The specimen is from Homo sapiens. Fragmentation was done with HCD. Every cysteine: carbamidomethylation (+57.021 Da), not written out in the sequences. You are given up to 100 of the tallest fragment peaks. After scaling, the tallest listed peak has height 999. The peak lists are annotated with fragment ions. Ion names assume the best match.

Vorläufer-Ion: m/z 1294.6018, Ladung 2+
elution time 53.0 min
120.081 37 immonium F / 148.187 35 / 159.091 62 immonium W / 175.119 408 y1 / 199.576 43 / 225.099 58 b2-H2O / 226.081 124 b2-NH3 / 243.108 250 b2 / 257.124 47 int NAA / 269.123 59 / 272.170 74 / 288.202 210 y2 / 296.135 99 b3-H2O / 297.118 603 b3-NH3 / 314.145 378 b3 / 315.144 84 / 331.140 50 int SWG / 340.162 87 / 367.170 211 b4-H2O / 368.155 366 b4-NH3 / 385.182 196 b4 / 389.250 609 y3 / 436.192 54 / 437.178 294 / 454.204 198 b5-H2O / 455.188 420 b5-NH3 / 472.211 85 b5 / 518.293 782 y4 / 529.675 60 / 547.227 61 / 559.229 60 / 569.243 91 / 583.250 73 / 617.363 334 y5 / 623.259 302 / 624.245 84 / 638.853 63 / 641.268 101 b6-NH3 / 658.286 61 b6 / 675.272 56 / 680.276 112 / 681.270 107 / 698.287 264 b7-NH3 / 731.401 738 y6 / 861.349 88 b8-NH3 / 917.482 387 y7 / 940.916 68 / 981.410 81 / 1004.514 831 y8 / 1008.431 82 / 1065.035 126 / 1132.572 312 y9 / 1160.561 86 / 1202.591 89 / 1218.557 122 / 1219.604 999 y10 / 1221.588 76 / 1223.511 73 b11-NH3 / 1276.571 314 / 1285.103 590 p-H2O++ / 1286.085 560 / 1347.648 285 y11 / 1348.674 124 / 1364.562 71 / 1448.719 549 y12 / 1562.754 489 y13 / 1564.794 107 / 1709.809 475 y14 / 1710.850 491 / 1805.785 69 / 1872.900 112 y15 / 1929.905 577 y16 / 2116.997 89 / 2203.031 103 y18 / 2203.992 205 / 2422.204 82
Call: QNAASWGYFNTQSQSWNVETLR via the M+1 peak
Probability correct: 90%
Could also be: none
Protein match: Sedoheptulokinase (SHPK, Q9UHJ6)
Location: 197-218
Taxon: Homo sapiens
Observed mass: 2587.189 Da (M+1 peak)